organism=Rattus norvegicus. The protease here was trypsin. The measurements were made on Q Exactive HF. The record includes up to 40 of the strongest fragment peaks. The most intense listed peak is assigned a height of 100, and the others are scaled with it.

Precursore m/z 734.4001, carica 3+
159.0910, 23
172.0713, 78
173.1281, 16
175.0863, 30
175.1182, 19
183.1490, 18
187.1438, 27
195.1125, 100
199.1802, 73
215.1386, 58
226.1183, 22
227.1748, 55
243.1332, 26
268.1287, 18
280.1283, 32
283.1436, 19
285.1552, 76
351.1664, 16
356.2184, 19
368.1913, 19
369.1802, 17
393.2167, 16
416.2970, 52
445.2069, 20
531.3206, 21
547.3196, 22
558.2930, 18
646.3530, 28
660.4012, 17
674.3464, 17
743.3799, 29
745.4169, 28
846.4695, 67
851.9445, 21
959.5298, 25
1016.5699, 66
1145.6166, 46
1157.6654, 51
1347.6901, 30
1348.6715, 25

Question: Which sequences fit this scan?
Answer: NGLTLIELW[Oxidation]EGLTVDDIRK
Conf.: highly likely

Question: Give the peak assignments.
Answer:
y(3)	416.2970
y(4)	531.3206
y(5)	646.3530
y(6)	745.4169
y(7)	846.4695
y(9)	1016.5699
y(10)	1145.6166
y(11)	1347.6901
y(11)^2	674.3464
y(14)^2	851.9445
b(2)	172.0713
b(3)	285.1552
b(3)-NH3	268.1287
b(4)-H2O	368.1913
b(4)-NH3	369.1802
int(LT-CO)	187.1438
int(LI-CO)	199.1802
int(LT)	215.1386
int(LI)	227.1748
int(IE)	243.1332
int(LIE)	356.2184
int(ELW[Oxidation])	445.2069
int(IELW[Oxidation])	558.2930
imm(W)	159.0910